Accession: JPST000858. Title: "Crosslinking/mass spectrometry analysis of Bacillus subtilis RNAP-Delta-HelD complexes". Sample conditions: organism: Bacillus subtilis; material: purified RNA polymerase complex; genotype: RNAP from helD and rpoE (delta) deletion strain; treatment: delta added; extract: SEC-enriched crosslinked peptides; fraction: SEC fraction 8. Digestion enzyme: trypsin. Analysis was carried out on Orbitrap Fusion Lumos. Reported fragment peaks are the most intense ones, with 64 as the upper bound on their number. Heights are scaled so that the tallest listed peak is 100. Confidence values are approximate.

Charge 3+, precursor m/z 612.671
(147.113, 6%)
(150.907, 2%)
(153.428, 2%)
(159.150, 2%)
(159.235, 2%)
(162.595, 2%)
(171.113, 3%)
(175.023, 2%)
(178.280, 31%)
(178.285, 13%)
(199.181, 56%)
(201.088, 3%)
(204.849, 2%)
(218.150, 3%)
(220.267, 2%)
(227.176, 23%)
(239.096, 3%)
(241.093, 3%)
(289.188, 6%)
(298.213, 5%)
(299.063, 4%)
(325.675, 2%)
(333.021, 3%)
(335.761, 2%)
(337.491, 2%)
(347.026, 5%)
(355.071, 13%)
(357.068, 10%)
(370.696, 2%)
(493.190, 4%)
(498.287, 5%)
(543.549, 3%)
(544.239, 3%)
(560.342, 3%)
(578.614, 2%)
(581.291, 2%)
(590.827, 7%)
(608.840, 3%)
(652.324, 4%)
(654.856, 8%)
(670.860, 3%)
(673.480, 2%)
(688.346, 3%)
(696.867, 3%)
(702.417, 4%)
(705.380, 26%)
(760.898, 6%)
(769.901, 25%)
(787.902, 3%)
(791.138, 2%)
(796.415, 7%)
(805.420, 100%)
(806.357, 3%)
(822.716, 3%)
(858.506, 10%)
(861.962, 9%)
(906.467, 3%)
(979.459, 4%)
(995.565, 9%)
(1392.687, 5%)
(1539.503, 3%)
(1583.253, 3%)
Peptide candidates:
1. LIAETGAGQHGVAAATVAAK	0.50
2. IIAETGAGQHGVAAATVAAK	0.50
Fragment matches for the first candidate:
y18 2+ 805.420
a2 199.181
y16 2+ 705.380
y17 2+ 769.901
b2 227.176
y10 858.506
y11 995.565
y19 2+ 861.962
y15 2+ 654.856
y18-H2O 2+ 796.415
y13 2+ 590.827
y3 289.188
y1 147.113
y17-H2O 2+ 760.898
b3 298.213
y11 2+ 498.287
y8 702.417
y2 218.150
y6 560.342
y16-NH3 2+ 696.867
int AE 201.088
int VA 171.113